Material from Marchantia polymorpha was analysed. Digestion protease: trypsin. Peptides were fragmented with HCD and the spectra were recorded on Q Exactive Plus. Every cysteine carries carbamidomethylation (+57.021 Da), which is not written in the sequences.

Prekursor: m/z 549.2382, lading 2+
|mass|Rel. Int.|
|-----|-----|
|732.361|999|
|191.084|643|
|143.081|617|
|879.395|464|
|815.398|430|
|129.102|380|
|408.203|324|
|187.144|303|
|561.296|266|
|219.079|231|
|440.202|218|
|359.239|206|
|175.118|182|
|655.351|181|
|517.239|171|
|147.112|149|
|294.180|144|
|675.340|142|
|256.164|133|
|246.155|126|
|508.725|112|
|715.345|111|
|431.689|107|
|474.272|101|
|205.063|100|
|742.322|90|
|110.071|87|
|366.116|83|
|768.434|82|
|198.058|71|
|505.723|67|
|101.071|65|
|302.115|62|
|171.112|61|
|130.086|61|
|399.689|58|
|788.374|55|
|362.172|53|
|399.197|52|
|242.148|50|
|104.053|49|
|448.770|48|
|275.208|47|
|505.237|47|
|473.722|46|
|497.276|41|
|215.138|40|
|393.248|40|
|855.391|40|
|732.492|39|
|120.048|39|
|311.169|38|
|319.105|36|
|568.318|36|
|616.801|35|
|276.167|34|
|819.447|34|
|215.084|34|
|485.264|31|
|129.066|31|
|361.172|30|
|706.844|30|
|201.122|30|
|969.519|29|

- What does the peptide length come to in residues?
  10 residues.

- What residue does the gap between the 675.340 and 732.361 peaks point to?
  The difference is 57.021, which corresponds to glycine (G), residue mass 57.021.

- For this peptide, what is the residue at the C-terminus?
  Arginine, written R.

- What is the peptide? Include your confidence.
  SMM(ox)GNSDLAR (prob. 99%)

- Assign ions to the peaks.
  imm M (104.053) | y(1) (175.118) | a(2) (191.084) | internal M(ox)G (205.063) | b(2) (219.079) | y(2) (246.155) | b(3)-CH4SO (302.115) | internal M(ox)GN (319.105) | y(3) (359.239) | b(3) (366.116) | y(8)-CH4SO++ (408.203) | y(8)-NH3++ (431.689) | y(8)++ (440.202) | y(9)-CH4SO++ (473.722) | y(9)++ (505.723) | precursor-CH4SO++ (517.239) | y(5) (561.296) | y(6) (675.340) | y(7) (732.361) | y(8)-CH4SO (815.398) | y(8) (879.395)